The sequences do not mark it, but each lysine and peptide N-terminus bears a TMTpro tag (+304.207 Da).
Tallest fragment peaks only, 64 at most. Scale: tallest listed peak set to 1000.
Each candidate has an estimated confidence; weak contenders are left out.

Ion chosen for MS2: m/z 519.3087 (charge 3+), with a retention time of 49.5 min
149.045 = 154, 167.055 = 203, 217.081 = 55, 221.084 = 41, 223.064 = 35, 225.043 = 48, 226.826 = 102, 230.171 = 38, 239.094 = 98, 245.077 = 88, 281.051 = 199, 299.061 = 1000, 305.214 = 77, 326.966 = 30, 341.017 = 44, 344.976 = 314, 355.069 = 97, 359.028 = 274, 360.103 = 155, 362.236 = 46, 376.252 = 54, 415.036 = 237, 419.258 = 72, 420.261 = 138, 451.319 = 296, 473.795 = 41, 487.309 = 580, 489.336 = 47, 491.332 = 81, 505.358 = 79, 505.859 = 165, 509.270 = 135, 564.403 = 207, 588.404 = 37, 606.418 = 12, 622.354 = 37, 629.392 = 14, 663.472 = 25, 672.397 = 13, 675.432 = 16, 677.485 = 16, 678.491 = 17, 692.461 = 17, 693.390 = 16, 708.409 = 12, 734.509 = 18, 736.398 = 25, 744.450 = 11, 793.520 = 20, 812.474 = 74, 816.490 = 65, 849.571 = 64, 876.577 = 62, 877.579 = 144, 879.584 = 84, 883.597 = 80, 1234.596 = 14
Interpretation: GM(+15.99)LNQQLK
How sure: 90%
Close rivals: none in contention
PTMs: oxidation on M2
Elemental formula: C55[13C]14H120N14[15N]4O19S
Theoretical neutral mass: 1554.9049 Da
Error: -0.4 ppm
Observed mass: 1554.904 Da
Residues whose order the peaks leave open: none
Explained peaks:
149.045 = 154 <?>, 167.055 = 203 <?>, 217.081 = 55 <?>, 221.084 = 41 <?>, 223.064 = 35 <?>, 225.043 = 48 <?>, 226.826 = 102 <?>, 230.171 = 38 <?>, 239.094 = 98 <?>, 245.077 = 88 <?>, 281.051 = 199 <?>, 299.061 = 1000 <?>, 305.214 = 77 <cleaved tag>, 326.966 = 30 <?>, 341.017 = 44 <?>, 344.976 = 314 <?>, 355.069 = 97 <?>, 359.028 = 274 <?>, 360.103 = 155 <?>, 362.236 = 46 <b1>, 376.252 = 54 <?>, 415.036 = 237 <?>, 419.258 = 72 <?>, 420.261 = 138 <?>, 451.319 = 296 <y1>, 473.795 = 41 <?>, 487.309 = 580 <?>, 489.336 = 47 <?>, 491.332 = 81 <?>, 505.358 = 79 <?>, 505.859 = 165 <?>, 509.270 = 135 <b2>, 564.403 = 207 <y2>, 588.404 = 37 <?>, 606.418 = 12 <?>, 622.354 = 37 <b3>, 629.392 = 14 <?>, 663.472 = 25 <?>, 672.397 = 13 <b4-CH4SO>, 675.432 = 16 <y3-NH3>, 677.485 = 16 <?>, 678.491 = 17 <?>, 692.461 = 17 <y3>, 693.390 = 16 <?>, 708.409 = 12 <?>, 734.509 = 18 <?>, 736.398 = 25 <b4>, 744.450 = 11 <?>, 793.520 = 20 <?>, 812.474 = 74 <?>, 816.490 = 65 <?>, 849.571 = 64 <?>, 876.577 = 62 <?>, 877.579 = 144 <?>, 879.584 = 84 <?>, 883.597 = 80 <?>, 1234.596 = 14 <?>

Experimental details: Proteolytic enzyme: trypsin. The instrument was Orbitrap Fusion Lumos.